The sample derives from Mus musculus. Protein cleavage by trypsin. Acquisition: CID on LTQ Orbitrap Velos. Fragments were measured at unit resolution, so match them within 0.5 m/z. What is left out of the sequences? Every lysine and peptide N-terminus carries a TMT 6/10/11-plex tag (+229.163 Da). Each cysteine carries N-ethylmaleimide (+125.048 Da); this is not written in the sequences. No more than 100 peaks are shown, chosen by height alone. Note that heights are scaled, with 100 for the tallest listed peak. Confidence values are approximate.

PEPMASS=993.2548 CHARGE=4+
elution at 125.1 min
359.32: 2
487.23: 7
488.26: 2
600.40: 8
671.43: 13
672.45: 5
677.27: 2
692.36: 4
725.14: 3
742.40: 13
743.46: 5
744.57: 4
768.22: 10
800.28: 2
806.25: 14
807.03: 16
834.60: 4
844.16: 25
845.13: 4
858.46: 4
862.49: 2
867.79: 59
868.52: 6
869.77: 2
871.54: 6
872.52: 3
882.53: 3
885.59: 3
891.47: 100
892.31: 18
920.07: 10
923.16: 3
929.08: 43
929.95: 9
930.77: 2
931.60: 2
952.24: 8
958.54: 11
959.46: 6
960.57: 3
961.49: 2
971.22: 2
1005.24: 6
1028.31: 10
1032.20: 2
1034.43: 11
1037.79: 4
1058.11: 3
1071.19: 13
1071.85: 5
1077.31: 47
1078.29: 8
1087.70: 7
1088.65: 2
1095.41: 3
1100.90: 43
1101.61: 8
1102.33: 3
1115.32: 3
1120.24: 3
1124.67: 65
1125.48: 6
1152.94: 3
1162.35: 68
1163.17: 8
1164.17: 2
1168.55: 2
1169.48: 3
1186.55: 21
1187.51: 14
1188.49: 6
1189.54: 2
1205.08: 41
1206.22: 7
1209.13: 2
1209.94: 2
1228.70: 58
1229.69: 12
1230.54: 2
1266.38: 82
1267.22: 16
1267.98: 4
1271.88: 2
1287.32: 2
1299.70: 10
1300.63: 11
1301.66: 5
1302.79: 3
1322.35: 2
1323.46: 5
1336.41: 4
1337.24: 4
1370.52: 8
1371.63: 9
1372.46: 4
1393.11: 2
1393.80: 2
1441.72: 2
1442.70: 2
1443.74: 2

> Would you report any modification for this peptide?
Negative.

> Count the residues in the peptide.
The peptide has 35 residues.

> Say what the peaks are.
y4 at 487.23, y4 M+1 at 488.26, y5 at 600.40, y6 at 671.43, y6 M+1 at 672.45, y7 at 742.40, b21^3 at 806.25, b22^3 at 844.16, b6 at 858.46, b23^3 at 867.79, y8 at 871.54, y8 M+1 at 872.52, b24^3 at 891.47, b25^3 at 929.08, y9 at 958.54, y9 M+1 at 959.46, b29^3 at 1100.90, b30^3 at 1124.67, b31^3 at 1162.35, y10 at 1186.55, y10 M+1 at 1187.51, b32^3 at 1205.08, b9 at 1228.70, b34^3 at 1266.38, y11 at 1299.70, b23^2 at 1300.63, b24^2 at 1336.41, y26^2 at 1371.63, y13 at 1441.72, y13 M+1 at 1442.70

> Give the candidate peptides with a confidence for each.
LADDVDLEQVANETHGHVGADLAALCSEAALQAIR (99%)

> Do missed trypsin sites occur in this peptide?
Missed cleavages: none.

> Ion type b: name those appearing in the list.
b6, b9, b21, b22, b23, b24, b25, b29, b30, b31, b32 and b34.

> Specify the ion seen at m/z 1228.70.
That peak, m/z 1228.70, is b9: the first 9 residues (LADDVDLEQ), charge 1+.